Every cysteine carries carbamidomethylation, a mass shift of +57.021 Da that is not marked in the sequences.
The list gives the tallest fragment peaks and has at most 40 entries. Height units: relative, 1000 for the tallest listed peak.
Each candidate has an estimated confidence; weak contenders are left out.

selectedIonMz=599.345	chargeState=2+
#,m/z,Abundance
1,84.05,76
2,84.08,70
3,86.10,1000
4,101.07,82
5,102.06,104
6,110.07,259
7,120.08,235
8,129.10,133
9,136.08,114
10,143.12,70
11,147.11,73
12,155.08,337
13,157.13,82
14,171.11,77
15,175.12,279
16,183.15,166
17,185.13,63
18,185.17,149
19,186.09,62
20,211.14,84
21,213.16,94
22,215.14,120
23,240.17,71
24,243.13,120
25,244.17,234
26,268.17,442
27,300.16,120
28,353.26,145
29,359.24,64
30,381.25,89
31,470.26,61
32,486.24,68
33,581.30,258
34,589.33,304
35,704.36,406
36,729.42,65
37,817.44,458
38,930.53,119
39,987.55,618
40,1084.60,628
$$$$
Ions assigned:
175.12 y1 +R
359.24 y3 +AI
589.33 y5 +TE
704.36 y6 +D
817.44 y7 +L
930.53 y8 +L
987.55 y9 +G
1084.60 y10 +P
211.14 b2 +LP
268.17 b3 +G
381.25 b4 +L
183.15 a2
240.17 a3
353.26 a4
143.12 int(GL-CO)
155.08 int(PG)
157.13 int(AI-CO)
171.11 int(GL)
185.13 int(AI)
84.05 immonium E-H2O
86.10 immonium L/I
102.06 immonium E
Ranked matches:
#1 LPGLLDTEAIR (99%)
Chemical formula: C53H92N14O17
Calculated mass: 1196.6765 Da
Intensity explained: 71%
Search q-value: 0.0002
Observed mass: 1196.675 Da
Order taken from the database: T7-E8, A9-I10

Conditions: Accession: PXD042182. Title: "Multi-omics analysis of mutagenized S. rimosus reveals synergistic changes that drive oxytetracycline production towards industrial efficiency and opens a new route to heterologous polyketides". The sample analysed here came from Streptomyces rimosus subsp. rimosus. Sample details: material: cells. The digestion used trypsin. Acquired on Q Exactive HF. Where isotope peaks gave a fragment's charge, it was converted to its singly charged m/z.